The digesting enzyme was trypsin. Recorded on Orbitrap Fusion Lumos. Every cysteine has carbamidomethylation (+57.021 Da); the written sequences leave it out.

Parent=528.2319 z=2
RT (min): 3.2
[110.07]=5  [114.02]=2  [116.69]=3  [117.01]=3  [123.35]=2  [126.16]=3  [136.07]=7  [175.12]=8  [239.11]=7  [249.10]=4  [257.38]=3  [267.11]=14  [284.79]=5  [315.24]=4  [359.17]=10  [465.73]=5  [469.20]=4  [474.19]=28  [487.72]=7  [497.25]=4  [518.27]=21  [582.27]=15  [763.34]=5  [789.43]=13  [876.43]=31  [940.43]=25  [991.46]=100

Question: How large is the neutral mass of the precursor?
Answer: Neutral mass = 2 × (m/z − 1.00728) = 1054.449 Da.

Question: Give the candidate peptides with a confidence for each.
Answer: DSRDPM[+15.9949]YR, 0.95

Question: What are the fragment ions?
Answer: [(175.12, "y1+"), (582.27, "y4+"), (940.43, "y7+"), (359.17, "b3+"), (474.19, "b4+"), (518.27, "y4-CH4SO+"), (876.43, "y7-CH4SO+"), (136.07, "imm Y")]

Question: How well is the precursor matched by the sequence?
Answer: theoretical_mz=528.2324; error=-0.9 ppm.